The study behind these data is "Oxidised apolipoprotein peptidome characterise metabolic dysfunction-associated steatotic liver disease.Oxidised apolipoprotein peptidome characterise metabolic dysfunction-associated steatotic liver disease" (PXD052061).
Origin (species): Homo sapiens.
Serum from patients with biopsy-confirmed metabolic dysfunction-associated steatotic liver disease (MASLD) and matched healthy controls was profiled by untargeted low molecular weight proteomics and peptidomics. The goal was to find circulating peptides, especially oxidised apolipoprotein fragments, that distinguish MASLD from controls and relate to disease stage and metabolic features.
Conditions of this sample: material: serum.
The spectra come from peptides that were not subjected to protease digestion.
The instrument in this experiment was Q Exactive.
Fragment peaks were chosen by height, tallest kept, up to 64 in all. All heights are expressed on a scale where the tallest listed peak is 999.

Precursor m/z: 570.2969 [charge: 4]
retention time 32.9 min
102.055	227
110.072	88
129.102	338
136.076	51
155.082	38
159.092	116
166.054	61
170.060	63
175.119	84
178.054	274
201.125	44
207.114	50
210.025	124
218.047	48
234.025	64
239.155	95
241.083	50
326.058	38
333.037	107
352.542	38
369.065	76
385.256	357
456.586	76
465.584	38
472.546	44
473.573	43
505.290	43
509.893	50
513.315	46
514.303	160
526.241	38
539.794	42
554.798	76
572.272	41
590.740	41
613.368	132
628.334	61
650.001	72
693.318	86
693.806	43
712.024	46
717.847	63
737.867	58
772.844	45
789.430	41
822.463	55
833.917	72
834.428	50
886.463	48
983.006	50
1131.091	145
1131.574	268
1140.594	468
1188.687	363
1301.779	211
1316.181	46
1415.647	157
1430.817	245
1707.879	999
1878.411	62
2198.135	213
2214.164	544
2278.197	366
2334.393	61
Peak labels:
y1+: 175.12
y3+: 385.26
y4+: 514.30
y5+: 613.37
y8++: 513.32
y9+: 1188.69
y10+: 1301.78
y11+: 1430.82
y12++: 789.43
imm. E: 102.06
imm. Y: 136.08
imm. W: 159.09
Top hit: KWQEEM(+15.99)ELYRQKVEPLR (99%)
Theoretical neutral mass: 2277.1576 Da
Precursor mass error: +0.4 ppm
Intensity explained: 25%
Bond coverage: 9 of 16
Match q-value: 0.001
Protein: Apolipoprotein A-I (APOA1, P02647)
Precursor neutral mass: 2277.158 Da
Stretches of unproven order: K1-E5, R10-K12, P15-L16